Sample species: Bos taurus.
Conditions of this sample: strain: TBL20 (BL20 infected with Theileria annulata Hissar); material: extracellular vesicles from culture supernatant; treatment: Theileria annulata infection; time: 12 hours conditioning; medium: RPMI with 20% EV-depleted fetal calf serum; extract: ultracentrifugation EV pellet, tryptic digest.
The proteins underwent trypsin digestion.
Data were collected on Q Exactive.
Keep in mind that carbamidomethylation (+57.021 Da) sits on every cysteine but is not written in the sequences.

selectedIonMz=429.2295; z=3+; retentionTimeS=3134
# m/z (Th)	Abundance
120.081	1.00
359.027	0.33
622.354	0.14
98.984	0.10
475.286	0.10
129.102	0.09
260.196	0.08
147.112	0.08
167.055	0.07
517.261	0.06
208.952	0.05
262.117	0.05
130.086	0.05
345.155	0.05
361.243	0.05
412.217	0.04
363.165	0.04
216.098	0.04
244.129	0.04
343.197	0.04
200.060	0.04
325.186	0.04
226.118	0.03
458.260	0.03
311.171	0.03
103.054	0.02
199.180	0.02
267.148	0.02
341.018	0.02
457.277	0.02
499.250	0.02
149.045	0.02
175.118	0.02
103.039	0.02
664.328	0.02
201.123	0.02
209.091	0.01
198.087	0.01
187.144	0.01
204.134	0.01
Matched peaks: y(1) at 147.112, y(2) at 260.196, y(3) at 361.243, y(4) at 475.286, y(5) at 622.354, b(2) at 244.129, b(3) at 343.197, b(5) at 517.261, b(6) at 664.328, y(1)-H2O at 129.102, y(1)-NH3 at 130.086, y(4)-H2O at 457.277, y(4)-NH3 at 458.260, b(2)-H2O at 226.118, b(3)-H2O at 325.186, b(4)-H2O at 412.217, b(5)-H2O at 499.250, internal-NT-H2O at 198.087, internal-NT at 216.098, internal-FN at 262.117, internal-FNT-H2O at 345.155, internal-FNT at 363.165, imm F at 120.081
Peptide: DKVSSFFNTLK
Confidence: almost certain
Modifications: none
Formula: C59H92N14O18
Monoisotopic mass: 1284.6714 Da
Precursor mass error: -3.7 ppm
Matched intensity: 72%
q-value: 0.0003
From protein: Apolipoprotein A-IV (APOA4, Q32PJ2)
Residues: 349-359
Protein's organism: Bos taurus
Neutral mass: 1284.667 Da
Order not fixed by the main ion series: D1-K2